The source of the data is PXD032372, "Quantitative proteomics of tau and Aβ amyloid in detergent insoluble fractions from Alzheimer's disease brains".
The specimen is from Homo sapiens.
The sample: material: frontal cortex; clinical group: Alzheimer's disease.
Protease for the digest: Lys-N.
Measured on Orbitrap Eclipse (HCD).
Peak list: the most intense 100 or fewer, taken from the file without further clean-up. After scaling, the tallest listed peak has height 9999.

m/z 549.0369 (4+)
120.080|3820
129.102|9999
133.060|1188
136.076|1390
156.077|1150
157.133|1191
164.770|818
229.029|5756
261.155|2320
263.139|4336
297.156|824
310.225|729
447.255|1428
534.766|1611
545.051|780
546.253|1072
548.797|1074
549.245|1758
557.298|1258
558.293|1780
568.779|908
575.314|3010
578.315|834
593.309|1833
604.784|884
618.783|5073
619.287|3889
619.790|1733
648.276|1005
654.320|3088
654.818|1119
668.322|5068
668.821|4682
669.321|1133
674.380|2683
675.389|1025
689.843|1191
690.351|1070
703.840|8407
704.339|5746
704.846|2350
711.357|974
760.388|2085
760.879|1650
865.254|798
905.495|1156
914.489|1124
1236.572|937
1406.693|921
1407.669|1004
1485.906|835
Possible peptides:
- KEMSGDVRDAFVAIVQSVKN [fairly high]
Mods: none | Molecular formula: C94H157N27O31S | Calculated monoisotopic mass: 2192.1260 Da | Share of listed intensity explained: 55% | Organism: Homo sapiens | Residues the ladder does not order: K1-D6, V7-F11, S17-V18
Fragment annotation:
* 703.840 = b13²⁺
* 704.339 = b13²⁺+i
* 618.783 = b11²⁺
* 668.322 = b12²⁺
* 668.821 = b12²⁺+i
* 619.287 = b11²⁺+i
* 120.080 = Imm-F
* 575.314 = y5
* 674.380 = y6
* 704.846 = b13²⁺+2i
* 261.155 = y2
* 760.388 = b14²⁺
* 558.293 = y5-NH3
* 619.790 = b11²⁺+2i
* 447.255 = y4
* 557.298 = y5-H2O
* 133.060 = y1
* 669.321 = b12²⁺+2i
* 675.389 = y6+i
* 648.276 = b6
* 1236.572 = b11
* 1406.693 = b13